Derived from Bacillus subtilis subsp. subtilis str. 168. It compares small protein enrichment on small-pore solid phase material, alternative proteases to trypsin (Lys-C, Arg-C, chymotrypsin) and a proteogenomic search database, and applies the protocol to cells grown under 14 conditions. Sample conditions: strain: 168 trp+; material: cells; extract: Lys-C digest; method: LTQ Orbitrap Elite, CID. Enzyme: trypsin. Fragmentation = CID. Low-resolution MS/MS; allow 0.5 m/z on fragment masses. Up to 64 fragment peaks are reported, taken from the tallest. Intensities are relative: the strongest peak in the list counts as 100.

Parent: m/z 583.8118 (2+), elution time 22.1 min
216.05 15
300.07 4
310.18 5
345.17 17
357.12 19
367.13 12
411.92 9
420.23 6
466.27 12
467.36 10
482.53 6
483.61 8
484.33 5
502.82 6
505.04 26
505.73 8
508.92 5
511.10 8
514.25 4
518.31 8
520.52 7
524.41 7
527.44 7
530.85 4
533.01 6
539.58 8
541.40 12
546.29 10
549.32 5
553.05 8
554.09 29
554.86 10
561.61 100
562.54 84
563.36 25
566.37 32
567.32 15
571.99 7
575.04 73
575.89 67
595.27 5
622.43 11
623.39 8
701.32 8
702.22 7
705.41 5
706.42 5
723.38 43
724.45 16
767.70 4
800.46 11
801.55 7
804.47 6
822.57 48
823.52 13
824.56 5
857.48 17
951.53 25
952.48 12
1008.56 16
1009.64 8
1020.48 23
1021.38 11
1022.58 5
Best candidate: (cam)-TGEVTRVGYK
P(correct): 0.85
Competing matches: -
Modified residues: carbamidomethylation on the N-terminus; Monoisotopic mass: 1165.6091 Da; Precursor mass error: -0.1 ppm; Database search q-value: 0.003; Species: Bacillus subtilis; Precursor neutral mass: 1165.609 Da
Ions assigned: 216.05: b2, 310.18: y2, 345.17: b3, 367.13: y3, 411.92: y7^2+, 466.27: y4, 505.04: y9^2+, 575.04: p-18^2+, 622.43: y5, 701.32: b6, 705.41: y6-18, 706.42: y6-17, 723.38: y6, 724.45: y6 isotope, 800.46: b7, 801.55: b7 isotope, 804.47: y7-18, 822.57: y7, 823.52: y7 isotope, 857.48: b8, 951.53: y8, 952.48: y8 isotope, 1008.56: y9, 1009.64: y9 isotope, 1020.48: b9, 1021.38: b9 isotope